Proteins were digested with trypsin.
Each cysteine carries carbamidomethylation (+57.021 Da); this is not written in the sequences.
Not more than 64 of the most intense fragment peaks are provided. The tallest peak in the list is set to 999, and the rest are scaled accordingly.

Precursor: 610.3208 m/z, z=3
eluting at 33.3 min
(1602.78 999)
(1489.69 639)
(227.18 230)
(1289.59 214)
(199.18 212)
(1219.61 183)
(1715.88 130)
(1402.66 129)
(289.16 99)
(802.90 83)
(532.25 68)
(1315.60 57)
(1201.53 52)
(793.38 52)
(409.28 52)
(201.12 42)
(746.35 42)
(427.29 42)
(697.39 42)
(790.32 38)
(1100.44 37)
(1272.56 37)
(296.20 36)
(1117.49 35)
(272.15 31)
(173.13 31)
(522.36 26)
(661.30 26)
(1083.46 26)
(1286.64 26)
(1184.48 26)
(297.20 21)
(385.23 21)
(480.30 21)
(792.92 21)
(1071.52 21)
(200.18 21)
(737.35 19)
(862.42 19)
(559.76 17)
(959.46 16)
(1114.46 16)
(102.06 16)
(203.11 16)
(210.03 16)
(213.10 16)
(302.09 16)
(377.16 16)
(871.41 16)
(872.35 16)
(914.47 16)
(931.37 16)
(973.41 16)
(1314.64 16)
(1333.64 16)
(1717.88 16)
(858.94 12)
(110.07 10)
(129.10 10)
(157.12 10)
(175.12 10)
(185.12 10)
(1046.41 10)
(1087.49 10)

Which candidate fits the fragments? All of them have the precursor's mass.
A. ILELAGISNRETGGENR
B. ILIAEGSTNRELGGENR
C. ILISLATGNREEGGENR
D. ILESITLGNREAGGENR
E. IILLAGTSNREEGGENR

Answer: C
Match counts for b and y ions: 6 for A, 7 for B, 13 for C, 6 for D and 9 for E.

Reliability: 0.99
Annotated peaks: {"175.12": "y1+", "199.18": "a2+", "227.18": "b2+", "289.16": "y2+", "409.28": "b4-H2O+", "427.29": "b4+", "522.36": "b5-H2O+", "532.25": "y5+", "661.30": "y6+", "790.32": "y7+", "793.38": "y15-NH3++", "1117.49": "y10+", "1201.53": "y11-NH3+", "1272.56": "y12-NH3+", "1289.59": "y12+", "1402.66": "y13+", "1489.69": "y14+", "1602.78": "y15+", "1715.88": "y16+"}